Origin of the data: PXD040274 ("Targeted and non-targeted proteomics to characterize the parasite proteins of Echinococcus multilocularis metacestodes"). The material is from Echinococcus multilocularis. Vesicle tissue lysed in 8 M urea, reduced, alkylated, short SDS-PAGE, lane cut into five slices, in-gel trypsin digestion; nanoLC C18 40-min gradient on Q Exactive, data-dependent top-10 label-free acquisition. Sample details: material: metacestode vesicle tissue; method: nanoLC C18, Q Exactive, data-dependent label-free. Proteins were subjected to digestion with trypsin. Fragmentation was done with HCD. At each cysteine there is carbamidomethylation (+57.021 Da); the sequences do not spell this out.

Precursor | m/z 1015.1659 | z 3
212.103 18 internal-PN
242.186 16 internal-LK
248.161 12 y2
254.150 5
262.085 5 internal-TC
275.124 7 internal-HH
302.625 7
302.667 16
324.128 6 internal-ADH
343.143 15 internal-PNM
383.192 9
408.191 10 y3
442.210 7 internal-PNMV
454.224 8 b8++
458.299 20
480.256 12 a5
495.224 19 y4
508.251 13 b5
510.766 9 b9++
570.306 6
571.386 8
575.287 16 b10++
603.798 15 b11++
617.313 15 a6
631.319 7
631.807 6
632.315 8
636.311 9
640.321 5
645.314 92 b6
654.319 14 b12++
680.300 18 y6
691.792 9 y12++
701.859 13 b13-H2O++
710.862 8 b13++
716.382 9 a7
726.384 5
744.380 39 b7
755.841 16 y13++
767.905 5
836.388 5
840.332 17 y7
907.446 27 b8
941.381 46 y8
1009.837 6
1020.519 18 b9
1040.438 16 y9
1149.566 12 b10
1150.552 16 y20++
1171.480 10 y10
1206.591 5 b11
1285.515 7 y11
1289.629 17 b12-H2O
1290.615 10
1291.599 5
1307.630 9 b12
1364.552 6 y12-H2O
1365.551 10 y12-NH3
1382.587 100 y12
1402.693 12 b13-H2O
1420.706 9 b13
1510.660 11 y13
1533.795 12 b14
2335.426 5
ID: ALADHHVYLEGTLLKPNMVTCGQSCTK, confident, 99%
Backbone bonds with an ion: 20 of 26
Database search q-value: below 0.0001
Neutral mass: 3042.476 Da
Order not shown by the fragments: A1-H5, G22-Q23, T26-K27